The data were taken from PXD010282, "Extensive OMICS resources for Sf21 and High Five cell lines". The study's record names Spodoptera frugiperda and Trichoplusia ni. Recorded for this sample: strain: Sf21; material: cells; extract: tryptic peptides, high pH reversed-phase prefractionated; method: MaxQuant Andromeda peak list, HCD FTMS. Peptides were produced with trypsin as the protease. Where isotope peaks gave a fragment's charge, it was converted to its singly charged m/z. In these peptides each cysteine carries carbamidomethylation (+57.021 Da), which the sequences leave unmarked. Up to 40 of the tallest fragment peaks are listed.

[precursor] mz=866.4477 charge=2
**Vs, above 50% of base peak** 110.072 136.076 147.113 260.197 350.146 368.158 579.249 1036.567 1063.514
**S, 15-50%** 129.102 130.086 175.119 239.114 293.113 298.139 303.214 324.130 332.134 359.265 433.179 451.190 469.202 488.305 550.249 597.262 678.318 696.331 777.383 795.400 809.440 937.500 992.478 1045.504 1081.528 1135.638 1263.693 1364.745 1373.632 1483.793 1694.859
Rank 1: ETHTQVVQSAYEVIK, 0.99
Elemental formula: C76H122N20O26
Intensity explained: 86%
Bonds covered: 11 of 14
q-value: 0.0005
Residues the ladder does not order: E1-H3, S9-A10
Fragment ions: H immonium = 110.072; y1-H2O = 129.102; y1-NH3 = 130.086; Y immonium = 136.076; y1 = 147.113; int(TH) = 239.114; y2 = 260.197; int(YE) = 293.113; b3-H2O = 350.146; y3 = 359.265; b3 = 368.158; b4-H2O = 451.190; b4 = 469.202; y4 = 488.305; b5-H2O = 579.249; b5 = 597.262; b6-H2O = 678.318; b6 = 696.331; b7-H2O = 777.383; b7 = 795.400; y7 = 809.440; y8 = 937.500; b9-H2O = 992.478; y9 = 1036.567; b10-H2O = 1063.514; b10 = 1081.528; y10 = 1135.638; y11 = 1263.693; y12 = 1364.745; b12 = 1373.632; y13-H2O = 1483.793